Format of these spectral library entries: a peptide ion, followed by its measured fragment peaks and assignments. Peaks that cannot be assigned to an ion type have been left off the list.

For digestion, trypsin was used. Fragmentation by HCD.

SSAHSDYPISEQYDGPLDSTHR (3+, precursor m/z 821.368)
[175.119, 2341] = y1
[217.082, 1901] = SE internal
[345.140, 1263] = SEQ internal
[423.175, 2764] = b8^2
[441.726, 3042] = y8^2
[500.259, 5640] = y4
[585.228, 2688] = b6
[615.285, 4089] = y5
[636.290, 874] = y11-17^2
[720.297, 1981] = a7
[728.370, 1923] = y6
[730.276, 1716] = b7-18
[748.290, 10000] = b7
[825.422, 3547] = y7
[882.444, 9453] = y8
[958.427, 3928] = b9
[997.471, 6377] = y9
[1027.453, 1227] = b10-18
[1160.539, 4275] = y10
[1174.495, 1287] = b11
[1288.596, 871] = y11
[1289.595, 1016] = y11 isotope
[1302.563, 1094] = b12
[1504.655, 1111] = y13
[1505.663, 1241] = y13 isotope
Probability: 99%

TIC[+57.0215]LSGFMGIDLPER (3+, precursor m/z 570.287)
[120.081, 3977] = F immonium
[133.044, 1177] = C(cam) immonium
[143.118, 2343] = GI-28 internal
[171.113, 860] = GI internal
[175.119, 3237] = y1
[187.144, 4956] = a2
[201.125, 2040] = LS internal
[215.139, 1443] = b2
[227.103, 828] = PE internal
[229.119, 1027] = ID internal
[246.128, 2091] = IC[+57.0215]-28 internal
[274.122, 1155] = IC[+57.0215] internal
[286.139, 965] = GID internal
[361.154, 672] = C[+57.0215]LS internal
[375.169, 1541] = b3
[384.188, 2532] = y3-17
[401.215, 6040] = y3
[488.253, 574] = b4
[497.272, 458] = y4-17
[514.299, 8828] = y4
[557.271, 490] = b5-18
[614.297, 717] = b6-18
[629.325, 10000] = y5
[742.414, 1151] = y6
[761.364, 937] = b7-18
[795.394, 490] = y14-18^2
[799.432, 6055] = y7
[930.470, 1267] = y8
[1221.594, 663] = y11
Probability: 99%

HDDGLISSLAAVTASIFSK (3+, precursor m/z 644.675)
[147.113, 4253] = y1
[171.113, 2336] = GL internal
[173.129, 2343] = IS-28 internal
[201.124, 2252] = IS internal
[326.160, 5903] = b6^2
[381.214, 5073] = y3
[460.728, 2974] = b9-18^2
[538.227, 10000] = b5
[651.310, 4417] = b6
[753.413, 7046] = y7
[807.367, 9883] = b8-18
[825.372, 4961] = b8
[852.477, 4421] = y8
[923.521, 3552] = y9
[994.563, 4431] = y10
Probability: 99%

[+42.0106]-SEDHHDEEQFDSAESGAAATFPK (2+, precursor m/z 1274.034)
[226.155, 1584] = y2-18
[244.166, 10000] = y2
[391.233, 3601] = y3
[483.182, 1941] = a4
[492.282, 2407] = y4
[511.178, 5116] = b4
[563.319, 1956] = y5
[634.361, 1485] = y6
[648.240, 2603] = b5
[763.266, 3361] = b6
[776.282, 1422] = b13-18^2
[849.451, 1957] = y9
[849.815, 2001] = b14^2
[892.307, 2866] = b7
[912.834, 2196] = b16-18^2
[921.834, 1356] = b16^2
[957.355, 2425] = b17^2
[992.871, 1758] = b18^2
[993.376, 2717] = b18^2 isotope
[1018.947, 1338] = y19^2
[1021.353, 2454] = b8
[1069.921, 2020] = b20-18^2
[1070.415, 3197] = b20-17^2
[1087.478, 2407] = y20^2
[1136.564, 2612] = y12
[1149.407, 3127] = b9
[1265.036, 3131] = precursor-18^2
[1296.476, 1928] = b10
[1411.503, 4089] = b11
[1698.612, 1781] = b14
[1899.796, 1287] = y18
[1913.689, 1333] = b17
[2036.892, 1147] = y19
Probability: 99%